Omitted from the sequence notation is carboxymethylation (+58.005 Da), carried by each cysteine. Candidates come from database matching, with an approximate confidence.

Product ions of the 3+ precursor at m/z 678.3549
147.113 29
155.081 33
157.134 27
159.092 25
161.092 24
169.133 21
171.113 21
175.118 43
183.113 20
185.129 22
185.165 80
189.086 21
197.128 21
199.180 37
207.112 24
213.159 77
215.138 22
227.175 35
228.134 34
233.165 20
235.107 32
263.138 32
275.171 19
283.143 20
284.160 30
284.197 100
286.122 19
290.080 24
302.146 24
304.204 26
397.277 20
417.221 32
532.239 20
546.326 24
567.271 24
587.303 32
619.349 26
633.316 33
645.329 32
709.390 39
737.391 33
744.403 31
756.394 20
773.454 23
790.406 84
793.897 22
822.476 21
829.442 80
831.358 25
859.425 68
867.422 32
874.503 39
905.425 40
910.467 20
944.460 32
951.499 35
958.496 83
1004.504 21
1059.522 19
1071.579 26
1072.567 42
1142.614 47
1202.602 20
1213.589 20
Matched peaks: y1 (147.113); y2 (275.171); y5 (546.326); y6 (709.390); y7 (822.476); b7 (737.391); b9 (951.499); b2-18 (183.113)
Hits:
* SLHTLNAVDMELYTGLQK	high
PTMs: none
Calculated mass: 2032.0299 Da
Error: +6.4 ppm
Intensity explained: 10%
Bond coverage: 7 of 17
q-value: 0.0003
Order taken from the database: S1-A7, V8-D9, M10-E11, T14-L16
Another precursor seems to contribute: LVAIVDVIDQNR (2+), giving y1 (175.118); b2 (213.159); b3 (284.197); y3 (417.221); y5 (645.329); y6 (744.403); y7 (859.425); y8 (958.496); y9 (1071.579); y10 (1142.614)

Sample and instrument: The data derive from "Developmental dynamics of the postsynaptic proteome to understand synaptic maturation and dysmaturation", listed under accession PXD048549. Organisms in this study: Callithrix jacchus and Mus musculus. Conditions of this sample: health: normal; time: adult; extract: postsynaptic density fraction. Protease: trypsin. How were the spectra acquired? On Q Exactive HF-X, using HCD.